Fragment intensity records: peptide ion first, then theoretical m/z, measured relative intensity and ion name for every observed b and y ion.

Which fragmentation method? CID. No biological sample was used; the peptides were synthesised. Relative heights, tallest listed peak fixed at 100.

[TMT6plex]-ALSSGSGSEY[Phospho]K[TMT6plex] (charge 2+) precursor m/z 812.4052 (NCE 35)
1) [301.2073,69] b(1)
2) [376.2757,51] y(1)
3) [414.2914,91] b(2)
4) [446.7044,5] y(5)^2
5) [490.2204,4] y(6)^2
6) [501.3234,68] b(3)
7) [518.7311,2] y(7)^2
8) [562.2471,8] y(8)^2
9) [588.3555,52] b(4)
10) [605.7632,8] y(9)^2
11) [619.3054,68] y(2)
12) [645.3769,55] b(5)
13) [662.3052,11] y(10)^2
14) [732.4089,66] b(6)
15) [748.3480,100] y(3)
16) [789.4304,85] b(7)
17) [835.3800,36] y(4)
18) [876.4624,24] b(8)
19) [892.4015,52] y(5)
20) [979.4335,45] y(6)
21) [1005.5050,55] b(9)
22) [1036.4550,55] y(7)
23) [1123.4871,68] y(8)
24) [1210.5190,80] y(9)
25) [1248.5347,26] b(10)
26) [1323.6031,39] y(10)

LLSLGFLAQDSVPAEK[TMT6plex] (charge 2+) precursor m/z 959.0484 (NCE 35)
1) [376.2757,14] y(1)
2) [427.2915,1] b(4)
3) [505.3183,4] y(2)
4) [551.8007,1] y(8)^2
5) [587.3193,3] y(9)^2
6) [631.3813,7] b(6)
7) [673.4082,100] y(4)
8) [717.3955,3] y(11)^2
9) [744.4655,7] b(7)
10) [745.9062,3] y(12)^2
11) [772.4766,15] y(5)
12) [802.4483,4] y(13)^2
13) [815.5026,8] b(8)
14) [845.9643,17] y(14)^2
15) [859.5087,12] y(6)
16) [902.5063,9] y(15)^2
17) [943.5612,29] b(9)
18) [974.5356,12] y(7)
19) [1058.5880,9] b(10)
20) [1102.5941,12] y(8)
21) [1145.6201,5] b(11)
22) [1173.6312,20] y(9)
23) [1244.6885,30] b(12)
24) [1286.7153,5] y(10)
25) [1412.7784,4] b(14)
26) [1433.7838,2] y(11)
27) [1490.8052,3] y(12)
28) [1541.8210,11] b(15)

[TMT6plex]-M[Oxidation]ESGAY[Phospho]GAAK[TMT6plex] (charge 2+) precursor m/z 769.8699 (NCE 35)
1) [376.2757,17] y(1)
2) [377.2056,8] b(1)
3) [445.2227,2] y(6)^2
4) [447.3128,8] y(2)
5) [473.7335,5] y(7)^2
6) [506.2482,14] b(2)
7) [517.2495,1] y(8)^2
8) [518.3500,4] y(3)
9) [575.3714,13] y(4)
10) [581.7708,2] y(9)^2
11) [593.2802,7] b(3)
12) [650.3017,8] b(4)
13) [721.3388,100] b(5)
14) [818.4011,7] y(5)
15) [889.4382,6] y(6)
16) [946.4597,17] y(7)
17) [964.3685,5] b(6)
18) [1021.3900,2] b(7)
19) [1033.4917,23] y(8)
20) [1092.4270,4] b(8)
21) [1162.5343,3] y(9)
22) [1163.4641,9] b(9)

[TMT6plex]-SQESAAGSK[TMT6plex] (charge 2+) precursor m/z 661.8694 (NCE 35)
1) [296.1868,1] y(4)^2
2) [317.2022,23] b(1)
3) [376.2757,36] y(1)
4) [439.7427,2] y(7)^2
5) [445.2608,30] b(2)
6) [463.3078,19] y(2)
7) [503.7720,2] y(8)^2
8) [520.3292,86] y(3)
9) [574.3034,96] b(3)
10) [591.3663,75] y(4)
11) [661.3354,3] b(4)
12) [732.3726,49] b(5)
13) [749.4355,100] y(6)
14) [803.4097,62] b(6)
15) [860.4312,28] b(7)
16) [878.4781,38] y(7)
17) [947.4631,26] b(8)
18) [1006.5367,24] y(8)

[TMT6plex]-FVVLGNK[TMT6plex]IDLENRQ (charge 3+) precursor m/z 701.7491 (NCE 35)
1) [377.2386,5] b(1)
2) [417.2205,11] y(3)
3) [444.2327,2] y(7)^2
4) [476.3070,7] b(2)
5) [546.2631,3] y(4)
6) [575.3754,8] b(3)
7) [608.8945,11] b(7)^2
8) [622.8616,3] y(8)^2
9) [659.3471,100] y(5)
10) [665.4366,16] b(8)^2
11) [679.8831,10] y(9)^2
12) [688.4595,8] b(4)
13) [708.3939,2] y(10)^2
14) [722.9500,60] b(9)^2
15) [745.4810,3] b(5)
16) [764.9359,7] y(11)^2
17) [774.3741,4] y(6)
18) [779.4921,9] b(10)^2
19) [814.4701,10] y(12)^2
20) [844.0134,36] b(11)^2
21) [859.5239,6] b(6)
22) [864.0043,16] y(13)^2
23) [887.4581,5] y(7)
24) [901.0349,11] b(12)^2
25) [979.0854,6] b(13)^2
26) [1244.7161,2] y(8)

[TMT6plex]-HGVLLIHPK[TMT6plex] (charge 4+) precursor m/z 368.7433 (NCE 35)
1) [184.1182,9] b(1)^2
2) [212.6289,7] b(2)^2
3) [237.1679,100] y(2)^2
4) [262.1631,17] b(3)^2
5) [279.5234,2] y(5)^3
6) [305.6974,16] y(3)^2
7) [317.2180,9] y(6)^3
8) [318.7052,12] b(4)^2
9) [333.8816,35] b(7)^3
10) [362.2394,11] y(4)^2
11) [375.2472,19] b(5)^2
12) [376.2757,23] y(1)
13) [418.7814,25] y(5)^2
14) [424.2506,18] b(2)
15) [431.7892,9] b(6)^2
16) [473.3285,56] y(2)
17) [475.3234,73] y(6)^2
18) [500.3187,34] b(7)^2
19) [523.3190,15] b(3)
20) [524.8577,8] y(7)^2
21) [553.3684,7] y(8)^2
22) [610.3874,2] y(3)
23) [636.4031,6] b(4)
24) [749.4871,10] b(5)
25) [862.5712,11] b(6)

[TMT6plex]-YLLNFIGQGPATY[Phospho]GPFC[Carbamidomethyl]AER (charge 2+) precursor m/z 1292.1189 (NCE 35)
1) [375.1987,1] y(3)
2) [393.2336,16] b(1)
3) [506.3176,25] b(2)
4) [535.2293,7] y(4)
5) [619.4017,30] b(3)
6) [703.2839,1] y(12)^2
7) [733.4446,49] b(4)
8) [767.3132,4] y(13)^2
9) [779.3505,10] y(6)
10) [836.3719,32] y(7)
11) [852.3660,15] y(15)^2
12) [880.5130,87] b(5)
13) [925.9002,1] y(16)^2
14) [982.9217,2] y(17)^2
15) [993.5970,100] b(6)
16) [1039.4637,1] y(18)^2
17) [1050.6185,31] b(7)
18) [1079.4016,19] y(8)
19) [1096.0057,2] y(19)^2
20) [1178.6771,83] b(8)
21) [1180.4493,41] y(9)
22) [1235.6986,58] b(9)
23) [1251.4865,20] y(10)
24) [1332.7513,3] b(10)
25) [1348.5392,39] y(11)
26) [1403.7885,20] b(11)
27) [1405.5607,63] y(12)
28) [1504.8362,12] b(12)
29) [1533.6193,2] y(13)
30) [1590.6406,88] y(14)
31) [1703.7247,23] y(15)
32) [1747.8658,11] b(13)
33) [1804.8872,5] b(14)
34) [1850.7931,17] y(16)
35) [1964.8361,16] y(17)

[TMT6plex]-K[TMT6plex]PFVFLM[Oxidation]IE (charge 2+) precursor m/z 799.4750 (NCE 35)
1) [261.1445,2] y(2)
2) [408.1799,3] y(3)
3) [465.8125,5] b(4)^2
4) [521.2640,2] y(4)
5) [539.3467,14] b(5)^2
6) [587.4281,16] b(1)
7) [595.8887,34] b(6)^2
8) [668.3324,7] y(5)
9) [669.4064,92] b(7)^2
10) [684.4809,2] b(2)
11) [725.9485,45] b(8)^2
12) [767.4008,100] y(6)
13) [831.5493,3] b(3)
14) [930.6177,7] b(4)
15) [1011.5220,5] y(8)
16) [1077.6862,7] b(5)
17) [1190.7701,7] b(6)
18) [1337.8055,1] b(7)

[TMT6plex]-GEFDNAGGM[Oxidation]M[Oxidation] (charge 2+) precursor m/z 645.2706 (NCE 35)
1) [287.1917,2] b(1)
2) [313.0887,23] y(2)
3) [370.1101,27] y(3)
4) [416.2343,9] b(2)
5) [427.1316,65] y(4)
6) [498.1687,41] y(5)
7) [563.3027,54] b(3)
8) [612.2116,28] y(6)
9) [678.3297,17] b(4)
10) [727.2385,13] y(7)
11) [792.3726,48] b(5)
12) [863.4097,100] b(6)
13) [874.3069,7] y(8)
14) [920.4312,52] b(7)
15) [977.4526,37] b(8)
16) [1003.3495,1] y(9)
17) [1124.4880,77] b(9)

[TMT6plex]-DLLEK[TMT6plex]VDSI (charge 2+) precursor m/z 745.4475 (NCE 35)
1) [345.1971,8] b(1)
2) [458.2812,5] b(2)
3) [516.8105,1] y(7)^2
4) [529.3365,14] b(5)^2
5) [571.3653,8] b(3)
6) [573.3526,1] y(8)^2
7) [578.8707,17] b(6)^2
8) [636.3842,100] b(7)^2
9) [679.9002,28] b(8)^2
10) [700.4079,11] b(4)
11) [790.4872,6] y(5)
12) [919.5298,5] y(6)
13) [1032.6139,5] y(7)
14) [1145.6979,6] y(8)

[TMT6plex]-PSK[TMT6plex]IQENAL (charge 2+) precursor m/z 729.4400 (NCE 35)
1) [414.2550,2] b(2)
2) [442.8021,12] b(4)^2
3) [506.8314,26] b(5)^2
4) [571.3527,63] b(6)^2
5) [574.2831,1] y(5)
6) [628.3741,100] b(7)^2
7) [663.8927,95] b(8)^2
8) [687.3672,2] y(6)
9) [771.5129,7] b(3)
10) [884.5970,9] b(4)
11) [1012.6555,6] b(5)
12) [1044.6251,4] y(7)
13) [1131.6571,3] y(8)
14) [1141.6981,4] b(6)

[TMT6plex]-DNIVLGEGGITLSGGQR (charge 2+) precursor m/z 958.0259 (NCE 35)
1) [345.1971,24] b(1)
2) [360.1990,1] y(3)
3) [416.2378,1] y(8)^2
4) [417.2205,4] y(4)
5) [459.2401,44] b(2)
6) [473.2592,1] y(10)^2
7) [504.2525,9] y(5)
8) [572.3242,66] b(3)
9) [617.3365,7] y(6)
10) [671.3926,86] b(4)
11) [672.3675,17] y(14)^2
12) [718.3842,18] y(7)
13) [784.4766,59] b(5)
14) [785.9310,14] y(16)^2
15) [831.4683,5] y(8)
16) [841.4981,22] b(6)
17) [888.4897,11] y(9)
18) [945.5112,46] y(10)
19) [970.5406,24] b(7)
20) [1027.5621,8] b(8)
21) [1074.5538,16] y(11)
22) [1084.5836,14] b(9)
23) [1131.5753,100] y(12)
24) [1197.6677,17] b(10)
25) [1244.6593,80] y(13)
26) [1298.7153,8] b(11)
27) [1343.7278,52] y(14)
28) [1411.7994,6] b(12)
29) [1456.8118,10] y(15)
30) [1498.8314,4] b(13)
31) [1555.8529,1] b(14)
32) [1570.8547,27] y(16)
33) [1612.8744,1] b(15)
34) [1740.9330,5] b(16)